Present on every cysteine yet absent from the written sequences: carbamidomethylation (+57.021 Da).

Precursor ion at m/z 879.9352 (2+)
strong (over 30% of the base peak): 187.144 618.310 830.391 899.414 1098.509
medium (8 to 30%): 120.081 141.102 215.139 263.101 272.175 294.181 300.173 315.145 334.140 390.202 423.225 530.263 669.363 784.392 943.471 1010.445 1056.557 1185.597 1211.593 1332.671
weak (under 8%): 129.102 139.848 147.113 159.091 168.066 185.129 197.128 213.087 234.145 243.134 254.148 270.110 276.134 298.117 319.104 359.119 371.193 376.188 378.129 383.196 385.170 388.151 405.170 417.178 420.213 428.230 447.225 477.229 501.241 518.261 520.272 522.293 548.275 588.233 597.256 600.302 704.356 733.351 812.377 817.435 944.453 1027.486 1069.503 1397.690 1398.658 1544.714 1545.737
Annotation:
y1 147.113
y2 294.181
y3 423.225
y4 522.293
y5 669.363
y6 784.392
y7 899.414
y9 1098.509
y10 1211.593
y13 1544.714
b2 215.139
b4 477.229
b5 548.275
y1-H2O 129.102
y8-NH3 1010.445
b2-H2O 197.128
b5-H2O 530.263
a2 187.144
int FDA 334.140
int QN(+0.98)D 359.119
int DAIA 371.193
int IFD 376.188
int N(+0.98)DF 378.129
int IFDA 447.225
immonium F 120.081
Proposed sequence: TIFDAIAQN(+0.98)DFVEFK
How sure: very strong
Other possibilities: none found
Modifications: deamidation on N9
Elemental formula: C82H119N17O26
Calculated monoisotopic mass: 1757.8512 Da
Mass error: +2.6 ppm
Intensity explained: 43%
Bond coverage: 11 of 14
From protein: Ankyrin repeat and MYND domain-containing protein 2 (LOC113491766, A0A7E5V8W6)
Order not fixed by the main ion series: T1-I2, F3-D4, A7-Q8

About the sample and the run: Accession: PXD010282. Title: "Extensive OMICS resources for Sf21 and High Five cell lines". Organisms in this study: Spodoptera frugiperda and Trichoplusia ni. The sample: strain: High Five; material: cells; extract: tryptic peptides, high pH reversed-phase prefractionated; method: MaxQuant Andromeda peak list, HCD FTMS. The protein sample was treated with trypsin for digestion. Fragment peaks have been charge-reduced to 1+ wherever their charge could be determined.